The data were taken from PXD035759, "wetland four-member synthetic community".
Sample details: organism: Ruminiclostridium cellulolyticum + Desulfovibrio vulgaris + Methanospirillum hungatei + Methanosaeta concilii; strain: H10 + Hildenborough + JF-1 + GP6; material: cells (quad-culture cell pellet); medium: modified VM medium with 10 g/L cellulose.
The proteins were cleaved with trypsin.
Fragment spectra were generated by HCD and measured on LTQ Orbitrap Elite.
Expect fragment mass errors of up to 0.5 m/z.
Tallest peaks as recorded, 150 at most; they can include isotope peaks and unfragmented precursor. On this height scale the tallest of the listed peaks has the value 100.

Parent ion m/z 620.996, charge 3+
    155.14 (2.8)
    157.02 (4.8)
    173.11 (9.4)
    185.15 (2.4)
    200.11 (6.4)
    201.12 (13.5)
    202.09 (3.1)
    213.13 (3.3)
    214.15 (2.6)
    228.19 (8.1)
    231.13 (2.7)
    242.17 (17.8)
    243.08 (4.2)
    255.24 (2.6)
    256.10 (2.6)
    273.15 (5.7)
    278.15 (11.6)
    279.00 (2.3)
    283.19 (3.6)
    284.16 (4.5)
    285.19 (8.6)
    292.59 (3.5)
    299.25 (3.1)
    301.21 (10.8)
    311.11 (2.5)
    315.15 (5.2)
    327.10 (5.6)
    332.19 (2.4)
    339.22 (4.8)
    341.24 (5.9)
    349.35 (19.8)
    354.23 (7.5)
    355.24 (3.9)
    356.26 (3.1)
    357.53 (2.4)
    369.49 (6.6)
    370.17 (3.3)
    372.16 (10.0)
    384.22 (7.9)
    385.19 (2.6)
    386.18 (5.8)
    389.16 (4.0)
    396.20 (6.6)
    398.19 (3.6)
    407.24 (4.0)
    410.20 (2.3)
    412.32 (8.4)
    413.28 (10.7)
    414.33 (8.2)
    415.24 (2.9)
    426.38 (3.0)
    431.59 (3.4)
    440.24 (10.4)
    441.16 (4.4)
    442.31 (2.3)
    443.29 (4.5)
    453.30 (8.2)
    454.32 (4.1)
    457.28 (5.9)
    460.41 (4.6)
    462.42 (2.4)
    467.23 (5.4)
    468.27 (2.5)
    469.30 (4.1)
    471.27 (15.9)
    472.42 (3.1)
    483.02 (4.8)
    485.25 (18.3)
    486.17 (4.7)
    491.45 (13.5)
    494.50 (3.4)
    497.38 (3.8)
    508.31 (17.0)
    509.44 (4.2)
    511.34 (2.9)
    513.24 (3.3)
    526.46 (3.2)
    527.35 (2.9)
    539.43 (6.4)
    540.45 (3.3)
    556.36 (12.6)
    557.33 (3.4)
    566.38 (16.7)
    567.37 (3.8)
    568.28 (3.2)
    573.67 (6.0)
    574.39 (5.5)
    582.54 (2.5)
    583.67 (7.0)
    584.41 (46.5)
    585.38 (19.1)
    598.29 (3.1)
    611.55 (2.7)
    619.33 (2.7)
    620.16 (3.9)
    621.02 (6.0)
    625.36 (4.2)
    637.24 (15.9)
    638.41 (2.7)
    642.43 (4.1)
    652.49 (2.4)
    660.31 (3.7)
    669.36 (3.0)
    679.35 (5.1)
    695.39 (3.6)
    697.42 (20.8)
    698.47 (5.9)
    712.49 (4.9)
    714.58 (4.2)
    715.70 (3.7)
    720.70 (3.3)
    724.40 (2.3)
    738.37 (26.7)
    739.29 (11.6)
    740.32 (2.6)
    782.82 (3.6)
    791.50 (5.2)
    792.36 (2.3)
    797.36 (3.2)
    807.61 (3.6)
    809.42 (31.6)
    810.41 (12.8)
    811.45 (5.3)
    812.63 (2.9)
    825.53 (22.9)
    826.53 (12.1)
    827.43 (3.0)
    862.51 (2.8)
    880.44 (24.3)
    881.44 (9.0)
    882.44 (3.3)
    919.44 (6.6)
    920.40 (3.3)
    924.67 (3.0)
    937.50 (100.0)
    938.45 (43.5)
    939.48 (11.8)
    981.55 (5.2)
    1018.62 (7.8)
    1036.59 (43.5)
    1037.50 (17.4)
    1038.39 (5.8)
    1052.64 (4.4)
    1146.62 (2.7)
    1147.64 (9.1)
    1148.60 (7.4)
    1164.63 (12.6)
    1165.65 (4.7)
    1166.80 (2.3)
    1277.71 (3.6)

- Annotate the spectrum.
  278.15 y2 +MK, 407.24 y3 +E, 508.31 y4 +T, 637.24 y5 +E, 738.37 y6 +T, 809.42 y7 +A, 880.44 y8 +A, 937.50 y9 +G, 1036.59 y10 +V, 1164.63 y11 +Q, 1277.71 y12 +I, 201.12 b2 +LS, 315.15 b4 +GG, 485.25 b6 +VA, 584.41 b7 +V, 697.42 b8 +I, 349.35 b8++, 825.53 b9 +Q, 413.28 b9++, 924.67 b10 +V, 981.55 b11 +G, 491.45 b11++, 1052.64 b12 +A, 566.38 b7-H2O, 173.11 a2, 556.36 a7, 486.17 b6 isotope, 509.44 y4 isotope, 567.37 b7-H2O isotope, 585.38 b7 isotope, 638.41 y5 isotope, 698.47 b8 isotope, 739.29 y6 isotope, 810.41 y7 isotope, 826.53 b9 isotope, 881.44 y8 isotope, 938.45 y9 isotope, 1037.50 y10 isotope, 1165.65 y11 isotope

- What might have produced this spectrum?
  LSGGVAVIQVGAATETEMK, very strong